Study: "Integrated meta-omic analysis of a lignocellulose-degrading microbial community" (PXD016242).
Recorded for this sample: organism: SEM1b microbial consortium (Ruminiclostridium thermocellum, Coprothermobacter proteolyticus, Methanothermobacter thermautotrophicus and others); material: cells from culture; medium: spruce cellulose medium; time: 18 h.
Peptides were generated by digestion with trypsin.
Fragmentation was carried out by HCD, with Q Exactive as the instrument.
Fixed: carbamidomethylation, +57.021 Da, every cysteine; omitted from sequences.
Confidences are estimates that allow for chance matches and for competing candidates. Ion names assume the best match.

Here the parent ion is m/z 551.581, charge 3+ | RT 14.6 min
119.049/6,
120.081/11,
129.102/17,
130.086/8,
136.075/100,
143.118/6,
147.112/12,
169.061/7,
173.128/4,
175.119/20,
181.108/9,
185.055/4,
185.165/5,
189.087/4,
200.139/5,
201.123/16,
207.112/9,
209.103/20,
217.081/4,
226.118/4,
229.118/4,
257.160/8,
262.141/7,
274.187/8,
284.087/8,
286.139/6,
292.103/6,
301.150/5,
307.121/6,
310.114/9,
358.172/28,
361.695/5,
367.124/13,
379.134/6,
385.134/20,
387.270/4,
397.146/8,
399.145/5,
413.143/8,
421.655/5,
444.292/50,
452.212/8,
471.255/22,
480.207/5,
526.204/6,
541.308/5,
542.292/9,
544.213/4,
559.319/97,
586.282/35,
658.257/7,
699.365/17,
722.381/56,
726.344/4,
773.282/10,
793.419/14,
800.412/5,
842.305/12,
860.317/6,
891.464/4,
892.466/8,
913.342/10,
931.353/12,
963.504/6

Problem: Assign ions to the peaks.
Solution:
Imm-F: 120.08
Imm-Y: 136.08
y1+: 175.12
y2-NH3+: 257.16
y2+: 274.19
internal N(+0.98)GL: 286.14
b3-H2O+: 292.10
b3+: 310.11
y6++: 361.70
b4-H2O+: 379.13
y3+: 387.27
b4+: 397.15
b8-H2O++: 421.66
y4+: 444.29
b5-H2O+: 526.20
y5-NH3+: 542.29
b5+: 544.21
y5+: 559.32
b6+: 658.26
y6+: 722.38
b7+: 773.28
y7+: 793.42
b8-H2O+: 842.31
b8+: 860.32
b9-H2O+: 913.34
b9+: 931.35

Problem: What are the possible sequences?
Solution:
* GDHSFNDSAYN(+0.98)GLVR (0.99)

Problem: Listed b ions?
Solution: b3, b4, b5, b6, b7, b8 and b9.

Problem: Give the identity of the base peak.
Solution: m/z 136.075, ion Imm-Y, the immonium ion of tyrosine.

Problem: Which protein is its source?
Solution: Basic membrane protein family protein (COPRO5265_0859, B5Y8V0, Coprothermobacter proteolyticus), residues 47 to 61.

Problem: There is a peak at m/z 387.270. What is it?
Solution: mz=387.270; ion=y3+; description=the last 3 residues (LVR), charge 1+